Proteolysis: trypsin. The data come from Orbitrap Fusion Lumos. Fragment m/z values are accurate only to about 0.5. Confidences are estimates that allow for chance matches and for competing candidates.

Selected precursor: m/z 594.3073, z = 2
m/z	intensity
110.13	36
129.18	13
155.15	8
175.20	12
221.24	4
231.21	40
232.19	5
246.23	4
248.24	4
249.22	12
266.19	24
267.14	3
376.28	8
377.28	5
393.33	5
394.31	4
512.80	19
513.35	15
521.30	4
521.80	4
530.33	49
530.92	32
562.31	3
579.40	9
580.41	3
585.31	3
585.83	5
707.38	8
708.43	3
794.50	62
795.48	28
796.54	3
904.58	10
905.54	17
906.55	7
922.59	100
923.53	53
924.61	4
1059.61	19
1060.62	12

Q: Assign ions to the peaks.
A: immonium H (110.13) | y1 (175.20) | y2 (246.23) | b2-18 (248.24) | b2-17 (249.22) | b2 (266.19) | y3 (393.33) | b3 (394.31) | y8-18^2 (521.30) | y8^2 (530.33) | y4-17 (562.31) | y4 (579.40) | y4 iso1 (580.41) | parent-18^2 (585.31) | y5 (707.38) | y5 iso1 (708.43) | y6 (794.50) | b6 (795.48) | b6 iso1 (796.54) | y7-18 (904.58) | y7-17 (905.54) | y7-17 iso1 (906.55) | y7 (922.59) | y7 iso1 (923.53) | y8 (1059.61) | y8 iso1 (1060.62)

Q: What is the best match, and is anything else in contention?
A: {"KHQSQWFAR": 0.99}

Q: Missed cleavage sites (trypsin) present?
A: Cleavage was missed after K1, for a total of 1.

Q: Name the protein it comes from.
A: Small ribosomal subunit protein uS3c (rps3, Q08365), residues 17 to 25.

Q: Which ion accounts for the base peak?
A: The ion observed at m/z 922.59 is y7. It represents the last 7 residues (QSQWFAR), charge 1+.

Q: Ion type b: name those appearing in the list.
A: b2, b3 and b6.